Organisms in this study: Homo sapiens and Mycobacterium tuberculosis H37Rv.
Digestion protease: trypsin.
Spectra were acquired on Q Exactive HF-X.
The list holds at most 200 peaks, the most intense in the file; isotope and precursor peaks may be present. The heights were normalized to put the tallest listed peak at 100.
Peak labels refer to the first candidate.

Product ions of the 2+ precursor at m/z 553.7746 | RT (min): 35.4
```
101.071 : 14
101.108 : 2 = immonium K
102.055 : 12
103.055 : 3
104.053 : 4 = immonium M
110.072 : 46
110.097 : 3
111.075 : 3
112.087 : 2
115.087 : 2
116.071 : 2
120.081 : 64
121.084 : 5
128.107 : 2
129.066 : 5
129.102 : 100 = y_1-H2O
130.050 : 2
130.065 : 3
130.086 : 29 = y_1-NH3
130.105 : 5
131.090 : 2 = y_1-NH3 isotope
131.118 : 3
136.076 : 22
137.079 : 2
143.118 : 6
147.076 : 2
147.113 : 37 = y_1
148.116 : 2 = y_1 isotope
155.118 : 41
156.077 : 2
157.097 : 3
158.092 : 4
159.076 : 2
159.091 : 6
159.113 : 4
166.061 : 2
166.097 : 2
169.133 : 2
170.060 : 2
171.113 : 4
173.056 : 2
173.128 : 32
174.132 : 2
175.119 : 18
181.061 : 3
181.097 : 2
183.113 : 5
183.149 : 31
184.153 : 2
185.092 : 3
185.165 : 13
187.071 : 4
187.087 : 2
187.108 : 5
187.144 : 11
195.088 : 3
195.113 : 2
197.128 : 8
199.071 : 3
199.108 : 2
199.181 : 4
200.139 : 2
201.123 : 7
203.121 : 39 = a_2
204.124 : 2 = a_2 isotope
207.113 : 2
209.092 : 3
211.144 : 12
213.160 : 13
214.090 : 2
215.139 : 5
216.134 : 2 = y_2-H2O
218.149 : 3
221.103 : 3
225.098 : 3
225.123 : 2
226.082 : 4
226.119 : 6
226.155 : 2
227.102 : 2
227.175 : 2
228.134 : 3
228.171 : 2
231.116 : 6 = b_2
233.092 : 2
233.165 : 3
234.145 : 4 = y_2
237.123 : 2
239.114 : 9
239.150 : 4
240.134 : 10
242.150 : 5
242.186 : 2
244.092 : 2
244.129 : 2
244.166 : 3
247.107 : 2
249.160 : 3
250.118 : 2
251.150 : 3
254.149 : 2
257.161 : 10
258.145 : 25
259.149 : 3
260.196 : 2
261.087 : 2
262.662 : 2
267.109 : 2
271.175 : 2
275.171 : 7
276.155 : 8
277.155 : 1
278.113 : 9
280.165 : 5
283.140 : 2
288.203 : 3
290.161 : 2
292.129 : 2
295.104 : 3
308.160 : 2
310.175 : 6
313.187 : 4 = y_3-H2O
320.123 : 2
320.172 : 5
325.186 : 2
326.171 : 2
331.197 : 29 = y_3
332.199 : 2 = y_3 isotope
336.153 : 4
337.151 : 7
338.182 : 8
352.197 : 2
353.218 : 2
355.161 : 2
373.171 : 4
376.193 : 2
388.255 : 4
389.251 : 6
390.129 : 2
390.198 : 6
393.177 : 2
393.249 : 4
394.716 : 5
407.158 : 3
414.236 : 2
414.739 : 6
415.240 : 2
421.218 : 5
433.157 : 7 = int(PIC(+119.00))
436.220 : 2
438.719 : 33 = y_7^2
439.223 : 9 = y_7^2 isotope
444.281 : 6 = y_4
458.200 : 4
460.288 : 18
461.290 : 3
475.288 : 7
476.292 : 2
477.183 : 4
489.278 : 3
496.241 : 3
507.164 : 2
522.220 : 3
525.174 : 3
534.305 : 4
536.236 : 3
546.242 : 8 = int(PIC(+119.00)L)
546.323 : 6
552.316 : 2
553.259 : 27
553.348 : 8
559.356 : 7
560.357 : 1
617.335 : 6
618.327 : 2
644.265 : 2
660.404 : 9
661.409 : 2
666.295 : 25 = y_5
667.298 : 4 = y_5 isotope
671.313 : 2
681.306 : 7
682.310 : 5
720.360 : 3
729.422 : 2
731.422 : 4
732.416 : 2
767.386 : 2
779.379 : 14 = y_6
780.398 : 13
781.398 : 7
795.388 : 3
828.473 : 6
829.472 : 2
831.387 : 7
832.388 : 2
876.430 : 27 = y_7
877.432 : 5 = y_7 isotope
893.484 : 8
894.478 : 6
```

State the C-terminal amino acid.
Lysine, K.

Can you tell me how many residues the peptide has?
Number of residues: 9.

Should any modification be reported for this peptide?
Yes, it has cysteinylation on C5.

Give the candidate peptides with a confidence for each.
VMPIC(+119.00)LPSK
Probability: 90%

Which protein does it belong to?
Haptoglobin (HP, P00738, Homo sapiens), residues 262 to 270; the same sequence is also encoded elsewhere (other genes: 1).